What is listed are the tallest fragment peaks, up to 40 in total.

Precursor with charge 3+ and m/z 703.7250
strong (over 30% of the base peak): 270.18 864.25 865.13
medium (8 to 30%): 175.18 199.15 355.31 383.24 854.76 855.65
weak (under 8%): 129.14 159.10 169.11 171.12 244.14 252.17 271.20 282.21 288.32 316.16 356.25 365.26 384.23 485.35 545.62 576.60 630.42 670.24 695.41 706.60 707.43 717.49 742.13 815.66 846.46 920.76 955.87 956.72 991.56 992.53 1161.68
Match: TPAIPFASYGLHHTSLLKR
Est. probability: 0.99
Modifications: none | Theoretical neutral mass: 2108.1531 Da | Explained intensity: 67% | Bonds covered: 10 of 18 | Observed mass: 2108.153 Da
Ion assignments:
  171.12 a_2
  175.18 y_1
  199.15 b_2
  252.17 b_3-H2O
  270.18 b_3
  355.31 a_4
  365.26 b_4-H2O
  383.24 b_4
  384.23 b_4 13C
  706.60 y_12 2+
  717.49 y_6
  742.13 y_13 2+
  815.66 y_14 2+
  854.76 y_7 or y_15-H2O 2+
  864.25 y_15 2+
  920.76 y_16 2+
  991.56 y_8
  992.53 y_8 13C
  1161.68 y_10

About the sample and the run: Sample source (organism): Homo sapiens. Sample details: strain: HEK; material: cell lysate; extract: GFP-Trap immunoprecipitation, on-bead trypsin/LysC digest; time: 2 days after transfection. The proteins underwent trypsin digestion. Fragmentation: HCD; instrument: Orbitrap Fusion. Fragment tolerance: 0.5 m/z.